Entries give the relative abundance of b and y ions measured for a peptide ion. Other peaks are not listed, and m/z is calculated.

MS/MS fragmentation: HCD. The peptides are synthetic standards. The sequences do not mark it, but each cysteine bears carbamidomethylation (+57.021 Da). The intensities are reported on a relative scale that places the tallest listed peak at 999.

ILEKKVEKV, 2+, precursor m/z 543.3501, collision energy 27
227.175	387	b2
246.181	211	y2
484.811	999	b8(2+)
486.808	359	y8(2+)
730.482	189	y6
840.519	182	b7
859.525	601	y7

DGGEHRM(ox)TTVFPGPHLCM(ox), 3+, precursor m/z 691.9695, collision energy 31
166.053	113	y1
326.084	257	y2
414.181	408	y7(2+)
439.168	53	y3
450.685	52	b8(2+)
487.715	179	y8(2+)
501.209	442	b9(2+)
537.249	163	y9(2+)
550.743	528	b10(2+)
624.277	375	b11(2+)
673.280	123	y5
701.314	49	b13(2+)
730.301	169	y6
818.370	141	b15(2+)
827.354	999	y7
974.422	294	y8
1073.491	40	y9
1100.479	157	b10
1247.547	124	b11

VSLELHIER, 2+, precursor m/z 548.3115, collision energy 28
175.119	105	y1
187.108	180	b2
277.656	47	y4(2+)
300.192	45	b3
304.162	118	y2
334.198	112	y5(2+)
398.719	134	y6(2+)
417.246	214	y3
429.234	148	b4
455.261	730	y7(2+)
498.777	999	y8(2+)
542.318	38	b5
554.305	609	y4
667.389	516	y5
679.377	95	b6
792.461	41	b7
796.431	546	y6
909.515	380	y7
921.504	46	b8
996.547	260	y8

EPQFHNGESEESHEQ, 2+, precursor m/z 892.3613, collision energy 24
276.119	101	y2
413.178	242	y3
500.210	377	y4
502.230	87	b4
629.253	145	y5
639.289	122	b5
641.750	229	y11(2+)
715.284	104	y12(2+)
754.805	210	b13(2+)
779.314	392	y13(2+)
819.327	999	b14(2+)
827.840	919	y14(2+)
845.327	226	y7
1031.391	400	y9
1145.434	432	y10
1282.493	422	y11
1284.513	206	b11
1371.545	133	b12
1429.562	187	y12

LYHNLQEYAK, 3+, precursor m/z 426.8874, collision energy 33
147.113	999	y1
191.110	14	y3(2+)
218.150	955	y2
264.632	124	b4(2+)
277.155	28	b2
319.661	20	y5(2+)
321.174	138	b5(2+)
376.203	12	y6(2+)
381.213	742	y3
385.203	29	b6(2+)
414.214	609	b3
501.754	623	y8(2+)
510.256	816	y4
528.257	797	b4
566.775	38	b9(2+)
583.285	225	y9(2+)
638.314	271	y5
641.341	337	b5
751.398	145	y6
769.399	46	b6
865.441	530	y7
898.442	44	b7

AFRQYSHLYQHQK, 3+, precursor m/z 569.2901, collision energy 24
147.113	445	y1
275.171	192	y2
408.722	182	y6(2+)
445.717	999	b7(2+)
477.251	429	y7(2+)
502.259	483	b8(2+)
583.791	268	b9(2+)
647.820	194	b10(2+)
703.352	870	y5
716.349	681	b11(2+)
753.368	330	b6
780.379	277	b12(2+)
816.436	539	y6

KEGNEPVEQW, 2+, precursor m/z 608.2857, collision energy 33
205.097	999	y1
258.145	55	b2
279.630	24	b5(2+)
328.156	128	b6(2+)
333.156	189	y2
377.690	18	b7(2+)
429.209	60	b4
442.211	22	b8(2+)
462.198	32	y3
558.252	547	b5
655.305	83	b6
658.320	78	y5
754.373	404	b7
883.416	266	b8
958.427	12	y8
1011.474	133	b9

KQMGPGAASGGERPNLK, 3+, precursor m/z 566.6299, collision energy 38
147.113	492	y1
257.161	127	b2
260.197	64	y2
388.201	75	b3
407.233	65	y7(2+)
445.223	91	b4
471.293	215	y4
479.259	180	y9(2+)
514.778	100	y10(2+)
578.807	182	y12(2+)
599.297	187	b6
627.333	371	y13(2+)
655.844	248	y14(2+)
670.334	319	b7
719.846	57	b15(2+)
721.364	189	y15(2+)
741.371	98	b8
776.388	85	b16(2+)
813.458	181	y7
870.479	592	y8
957.511	999	y9
1028.548	647	y10
1099.585	127	y11
1156.607	279	y12
1253.660	74	y13
1310.681	79	y14

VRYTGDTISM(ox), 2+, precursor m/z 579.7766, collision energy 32
166.053	741	y1
253.085	999	y2
256.177	36	b2
366.169	23	y3
397.196	37	b7(2+)
419.240	11	b3
497.254	16	b9(2+)
520.288	32	b4
577.309	21	b5
692.336	545	b6
793.384	621	b7
906.468	399	b8
993.500	170	b9

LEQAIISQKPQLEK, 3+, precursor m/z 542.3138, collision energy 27
147.113	85	y1
243.134	482	b2
276.155	31	y2
371.193	130	b3
442.230	93	b4
479.272	176	y8(2+)
535.814	252	y9(2+)
555.314	31	b5
592.356	224	y10(2+)
614.351	160	y5
627.874	409	y11(2+)
691.904	999	y12(2+)
742.446	38	y6
756.425	379	y13(2+)
957.536	145	y8
1070.620	74	y9

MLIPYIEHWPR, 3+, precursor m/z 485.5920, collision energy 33
175.119	45	y1
245.132	399	b2
272.172	164	y2
298.159	41	y4(2+)
358.216	23	b3
362.680	15	y5(2+)
419.222	81	y6(2+)
458.251	156	y3
500.754	180	y7(2+)
549.280	999	y8(2+)
595.310	214	y4
605.822	95	y9(2+)
618.332	3	b5
662.364	4	y10(2+)
724.353	263	y5
837.437	307	y6
1000.500	192	y7
1097.553	108	y8

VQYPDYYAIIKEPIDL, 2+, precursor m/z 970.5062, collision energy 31
132.102	19	y1
228.134	999	b2
247.129	61	y2
391.198	184	b3
457.266	296	y4
586.308	48	y5
603.277	27	b5
714.403	233	y6
766.341	25	b6
775.411	20	y13(2+)
827.487	163	y7
856.943	29	y14(2+)
929.404	17	b7
940.571	83	y8
1011.608	100	y9
1113.525	17	b9
1174.672	53	y10
1337.735	34	y11
1452.762	22	y12
1483.747	28	b12
1549.815	89	y13

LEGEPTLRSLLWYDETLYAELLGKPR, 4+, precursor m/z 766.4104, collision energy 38
175.119	156	y1
243.134	829	b2
272.172	384	y2
285.690	44	y5(2+)
300.155	300	b3
400.267	127	y3
406.753	37	y7(2+)
429.198	106	b4
442.272	61	y8(2+)
457.288	778	y4
523.803	115	y9(2+)
570.372	490	y5
580.345	65	y10(2+)
630.869	54	y11(2+)
683.456	394	y6
752.904	46	y13(2+)
812.499	471	y7
834.436	48	y14(2+)
883.536	916	y8
983.516	52	b9
1046.599	999	y9
1096.600	193	b10
1159.683	298	y10
1209.684	119	b11
1260.731	164	y11
1317.718	41	y22(2+)
1389.774	51	y12
1504.801	90	y13

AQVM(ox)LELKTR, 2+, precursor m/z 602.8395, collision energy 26
175.119	196	y1
200.103	713	b2
276.167	172	y2
299.171	197	b3
404.262	94	y3
446.207	166	b4
453.758	222	y7(2+)
503.292	999	y8(2+)
517.346	175	y4
559.291	62	b5
567.321	155	y9(2+)
646.388	322	y5
759.472	369	y6
906.508	552	y7
1005.576	706	y8